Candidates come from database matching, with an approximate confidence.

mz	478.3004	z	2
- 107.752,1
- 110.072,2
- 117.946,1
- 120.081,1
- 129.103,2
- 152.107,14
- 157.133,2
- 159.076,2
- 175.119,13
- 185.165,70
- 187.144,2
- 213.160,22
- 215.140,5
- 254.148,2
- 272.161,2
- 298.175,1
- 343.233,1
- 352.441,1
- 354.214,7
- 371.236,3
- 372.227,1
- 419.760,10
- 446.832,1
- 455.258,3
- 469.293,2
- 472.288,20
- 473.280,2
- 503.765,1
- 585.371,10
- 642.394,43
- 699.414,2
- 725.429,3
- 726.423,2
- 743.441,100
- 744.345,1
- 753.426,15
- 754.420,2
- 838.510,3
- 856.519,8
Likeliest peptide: VLTGLTK(cr)R - 0.99
Theoretical neutral mass: 954.5862 Da
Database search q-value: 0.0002
Protein: Malonyl CoA-acyl carrier protein transacylase (fabD, Q8X8I7)
Organism: Escherichia coli
Measured neutral mass: 954.586 Da
Residues the ladder does not order: G4-L5, T6-K7
Annotated peaks:
- 107.752,1 unassigned
- 110.072,2 unassigned
- 117.946,1 unassigned
- 120.081,1 unassigned
- 129.103,2 unassigned
- 152.107,14 unassigned
- 157.133,2 unassigned
- 159.076,2 int. TG
- 175.119,13 y1
- 185.165,70 a2
- 187.144,2 int. LT-CO
- 213.160,22 b2
- 215.140,5 int. LT
- 254.148,2 int. LTG-H2O
- 272.161,2 int. LTG
- 298.175,1 int. TK(cr)
- 343.233,1 unassigned
- 352.441,1 unassigned
- 354.214,7 y2-NH3
- 371.236,3 unassigned
- 372.227,1 y6++
- 419.760,10 y7-H2O++
- 446.832,1 unassigned
- 455.258,3 y3-NH3
- 469.293,2 prec-H2O++
- 472.288,20 y3
- 473.280,2 unassigned
- 503.765,1 unassigned
- 585.371,10 unassigned
- 642.394,43 y5
- 699.414,2 unassigned
- 725.429,3 y6-H2O
- 726.423,2 unassigned
- 743.441,100 y6
- 744.345,1 unassigned
- 753.426,15 unassigned
- 754.420,2 unassigned
- 838.510,3 y7-H2O
- 856.519,8 y7

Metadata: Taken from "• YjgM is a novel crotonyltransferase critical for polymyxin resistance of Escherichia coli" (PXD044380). The sample analysed here came from Escherichia coli. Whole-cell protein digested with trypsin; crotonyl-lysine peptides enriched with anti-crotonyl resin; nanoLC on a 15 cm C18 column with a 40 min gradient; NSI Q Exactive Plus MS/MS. Experimental condition: material: whole-cell protein; genotype: wild type; extract: crotonyl-lysine peptide enrichment. Proteins were subjected to digestion with trypsin. Fragmented using HCD.